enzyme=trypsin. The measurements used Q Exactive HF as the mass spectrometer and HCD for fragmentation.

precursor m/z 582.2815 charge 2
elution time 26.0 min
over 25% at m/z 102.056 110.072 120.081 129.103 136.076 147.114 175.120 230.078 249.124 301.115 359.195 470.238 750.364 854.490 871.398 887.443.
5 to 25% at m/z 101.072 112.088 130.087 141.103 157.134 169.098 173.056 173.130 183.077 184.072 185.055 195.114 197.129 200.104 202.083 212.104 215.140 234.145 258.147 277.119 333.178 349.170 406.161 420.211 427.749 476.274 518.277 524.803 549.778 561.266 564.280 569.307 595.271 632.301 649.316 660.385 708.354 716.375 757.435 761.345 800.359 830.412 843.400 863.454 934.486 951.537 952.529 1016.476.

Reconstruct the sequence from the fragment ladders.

Precursor (2+) at m/z 582.2815: neutral mass 1162.548 Da.

y series read C-terminus first; origin at water plus a proton (19.018):
y1 147.114: +128.096 = K
y(n) 333.178: +186.064 = possibly W, or A + D, or E + G (order not shown)
y(n) 470.238: +137.060 = H
y(n) 569.307: +99.069 = V
y(n) 716.375: +147.068 = F
y(n) 830.412: +114.037 = N
y(n) 887.443: +57.031 = G
y(n) 1016.476: +129.033 = E
Delta (MH+ - last y): 147.08 = F

What the steps support is FEGNFVH[186.064 Da]K; they leave the rest open.

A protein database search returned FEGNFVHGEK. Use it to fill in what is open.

Gap 186.064 -> GE (186.064)
Total: 1162.541 Da calculated, 1162.548 Da from the precursor.

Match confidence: 0.99
Peak annotations: 102.06: Imm-E | 110.07: Imm-H | 120.08: Imm-F | 129.10: y1-H2O | 130.09: y1-NH3 | 147.11: y1 | 249.12: a2 | 258.15: y2-H2O | 277.12: b2 | 301.12: internal EGN | 333.18: y3 | 470.24: y4 | 569.31: y5 | 716.38: y6 | 830.41: y7 | 887.44: y8 | 1016.48: y9